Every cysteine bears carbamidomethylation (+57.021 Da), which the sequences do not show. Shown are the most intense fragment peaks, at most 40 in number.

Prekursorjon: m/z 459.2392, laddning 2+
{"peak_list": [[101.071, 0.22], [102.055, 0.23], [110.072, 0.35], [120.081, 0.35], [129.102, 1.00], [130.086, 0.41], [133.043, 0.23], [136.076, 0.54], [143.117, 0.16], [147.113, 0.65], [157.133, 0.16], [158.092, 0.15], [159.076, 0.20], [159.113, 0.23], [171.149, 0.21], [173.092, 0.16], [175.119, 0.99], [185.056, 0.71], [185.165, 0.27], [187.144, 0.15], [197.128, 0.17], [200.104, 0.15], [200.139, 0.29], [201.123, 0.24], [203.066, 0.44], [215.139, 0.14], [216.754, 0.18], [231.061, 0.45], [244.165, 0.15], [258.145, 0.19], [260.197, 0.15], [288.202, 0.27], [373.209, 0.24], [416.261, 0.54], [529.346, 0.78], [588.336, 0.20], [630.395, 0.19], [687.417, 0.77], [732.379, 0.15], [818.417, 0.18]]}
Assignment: DDGTLQLR
Assignment confidence: 99%
Alternatives: none found
Mods: none
Formula: C37H64N12O15
Intensity explained: 36%
Bond coverage: 6 of 7
Protein match: Contactin-associated protein 1 (CNTNAP1, P78357)
Assigned peaks: immonium Q (101.071), y1-NH3 (158.092), y1 (175.119), a2 (203.066), b2 (231.061), y2 (288.202), y3 (416.261), y4 (529.346), y5 (630.395), y6 (687.417)

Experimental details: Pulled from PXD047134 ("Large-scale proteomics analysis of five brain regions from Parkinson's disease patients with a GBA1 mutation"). The specimen is from Homo sapiens. Sample conditions: material: brain tissue; clinical group: idiopathic Parkinson's disease. Proteins were proteolysed with trypsin. Instrument used: Q Exactive HF. Fragmentation used: HCD.